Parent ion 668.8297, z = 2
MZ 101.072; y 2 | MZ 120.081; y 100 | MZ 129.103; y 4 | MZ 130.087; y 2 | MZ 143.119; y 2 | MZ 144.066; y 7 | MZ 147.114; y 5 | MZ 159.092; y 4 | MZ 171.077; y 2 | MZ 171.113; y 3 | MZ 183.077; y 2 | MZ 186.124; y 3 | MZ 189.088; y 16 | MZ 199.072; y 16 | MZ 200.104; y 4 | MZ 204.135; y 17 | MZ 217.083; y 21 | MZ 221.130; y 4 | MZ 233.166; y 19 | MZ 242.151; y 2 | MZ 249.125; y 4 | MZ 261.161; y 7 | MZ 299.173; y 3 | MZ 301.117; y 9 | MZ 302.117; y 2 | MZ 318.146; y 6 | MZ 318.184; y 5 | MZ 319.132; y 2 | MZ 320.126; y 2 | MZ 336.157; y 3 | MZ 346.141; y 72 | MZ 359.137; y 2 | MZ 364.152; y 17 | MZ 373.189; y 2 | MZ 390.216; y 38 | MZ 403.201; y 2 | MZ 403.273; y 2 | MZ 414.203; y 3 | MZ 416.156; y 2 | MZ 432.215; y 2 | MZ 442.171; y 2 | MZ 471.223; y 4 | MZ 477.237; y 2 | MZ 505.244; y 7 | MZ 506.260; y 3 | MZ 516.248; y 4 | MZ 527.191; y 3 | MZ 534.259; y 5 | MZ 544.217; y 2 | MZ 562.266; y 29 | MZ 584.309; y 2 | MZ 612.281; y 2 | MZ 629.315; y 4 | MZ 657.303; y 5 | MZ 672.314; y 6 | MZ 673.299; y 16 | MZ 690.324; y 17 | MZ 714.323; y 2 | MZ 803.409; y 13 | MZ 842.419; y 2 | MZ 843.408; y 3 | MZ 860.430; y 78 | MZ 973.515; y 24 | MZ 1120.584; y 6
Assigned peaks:
y1: 147.11
y2: 204.14
y3: 390.22
y4: 505.24
y5: 562.27
y6: 690.32
y7: 803.41
y8: 860.43
y9: 973.52
y10: 1120.58
b2: 217.08
b3: 364.15
b4: 477.24
b5: 534.26
y1-H2O: 129.10
y1-NH3: 130.09
y2-H2O: 186.12
y3-NH3: 373.19
y6-H2O: 672.31
y6-NH3: 673.30
y8-H2O: 842.42
y8-NH3: 843.41
b2-H2O: 199.07
b3-H2O: 346.14
b5-H2O: 516.25
a2: 189.09
a3: 336.16
a5: 506.26
LG-CO internal: 143.12
LG internal: 171.11
TF-CO internal: 221.13
FL-CO internal: 233.17
LQ internal: 242.15
TF internal: 249.13
FL internal: 261.16
GLQ internal: 299.17
QGD internal: 301.12
DW internal: 302.12
FLG internal: 318.18
GDW internal: 359.14
LQGD internal: 414.20
GDWG internal: 416.16
Q immonium: 101.07
F immonium: 120.08
W immonium: 159.09
Matches:
1. DTFLGLQGDWGK, probability 70%
2. DTFIGLQGDWGK, probability 30%
The sequence fits with Ile and with Leu.
Neutral mass: 1335.645 Da

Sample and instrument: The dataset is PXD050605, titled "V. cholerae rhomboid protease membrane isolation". Origin (species): Vibrio cholerae O1 biovar El Tor str. N16961. The sample: strain: N16961; material: membrane fraction; fraction: gel band 10. For digestion, trypsin was used. Mass spectrometer used: Orbitrap Fusion Lumos.